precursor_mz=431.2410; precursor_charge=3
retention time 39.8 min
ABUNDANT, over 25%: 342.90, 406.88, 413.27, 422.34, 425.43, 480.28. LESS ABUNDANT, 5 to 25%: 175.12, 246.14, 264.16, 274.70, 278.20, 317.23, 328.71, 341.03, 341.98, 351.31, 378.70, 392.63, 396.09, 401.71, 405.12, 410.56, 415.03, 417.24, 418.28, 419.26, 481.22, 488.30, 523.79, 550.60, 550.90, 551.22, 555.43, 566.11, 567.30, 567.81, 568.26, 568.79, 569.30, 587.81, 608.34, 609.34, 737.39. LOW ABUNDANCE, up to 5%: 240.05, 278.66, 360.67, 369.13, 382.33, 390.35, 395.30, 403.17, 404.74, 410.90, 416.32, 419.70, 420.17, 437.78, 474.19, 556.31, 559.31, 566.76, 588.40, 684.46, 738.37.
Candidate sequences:
1. (tmtpro)-LHEQYAAR, high
Mods: a TMTpro tag on the N-terminus; Calculated mass: 1290.7005 Da; Precursor mass error: +0.5 ppm; Matched intensity: 56%; Bond coverage: 7 of 7; Taxon: Streptomyces formicae; Order taken from the database: none
Explained peaks: 175.12 y1, 246.14 y2, 278.20 b2++, 317.23 y3, 342.90 b3++, 390.35 a1, 406.88 b4++, 418.28 b1, 419.26 b1 13C, 425.43 p-H2O+++, 437.78 y7++, 480.28 y4, 481.22 y4 13C, 488.30 b5++, 523.79 b6++, 555.43 b2, 556.31 b2 13C, 559.31 b7++, 608.34 y5, 609.34 y5 13C, 684.46 b3, 737.39 y6, 738.37 y6 13C

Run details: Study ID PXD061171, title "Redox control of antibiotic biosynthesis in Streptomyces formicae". The sample was prepared from Streptomyces formicae. Sample details: material: whole-cell biomass; medium: SFM agar; time: 5 days growth. Digest: trypsin. MS/MS on Orbitrap Eclipse, fragmentation by CID. Fragment masses are of low resolution, good to about 0.5 m/z.